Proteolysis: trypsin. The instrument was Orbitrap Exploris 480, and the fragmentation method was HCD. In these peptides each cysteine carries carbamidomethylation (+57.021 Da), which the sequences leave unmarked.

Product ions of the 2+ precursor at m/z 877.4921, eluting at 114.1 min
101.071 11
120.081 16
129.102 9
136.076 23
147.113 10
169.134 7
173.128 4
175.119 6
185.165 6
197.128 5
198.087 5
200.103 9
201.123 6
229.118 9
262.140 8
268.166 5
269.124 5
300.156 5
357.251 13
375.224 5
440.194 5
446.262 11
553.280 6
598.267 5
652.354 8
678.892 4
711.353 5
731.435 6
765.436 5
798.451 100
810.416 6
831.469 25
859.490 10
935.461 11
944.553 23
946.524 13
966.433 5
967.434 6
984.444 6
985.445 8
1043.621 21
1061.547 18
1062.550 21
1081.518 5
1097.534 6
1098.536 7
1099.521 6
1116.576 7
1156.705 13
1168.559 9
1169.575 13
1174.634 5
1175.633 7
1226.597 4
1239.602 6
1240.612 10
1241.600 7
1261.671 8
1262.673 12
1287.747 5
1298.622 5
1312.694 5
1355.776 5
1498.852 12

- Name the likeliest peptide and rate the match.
  1) ASPPNMLVIGTNLTGIR (0.90)

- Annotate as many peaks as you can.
  y1 175.12, y8 831.47, y9 944.55, y10 1043.62, y11 1156.71, y12 1287.75, y14 1498.85, y15^2+ 798.45, b6 598.27, b7 711.35, b8 810.42, internal PPNM 440.19, internal PPNML 553.28, internal PPNMLV 652.35

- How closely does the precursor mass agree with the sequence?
  The error is +8.0 ppm relative to the theoretical m/z of 877.4851.

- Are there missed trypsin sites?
  No.

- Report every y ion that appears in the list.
  y1, y8, y9, y10, y11, y12, y14 and y15.

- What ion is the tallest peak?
  m/z 798.451 corresponds to y15^2+, i.e. the last 15 residues (PPNMLVIGTNLTGIR), charge 2+.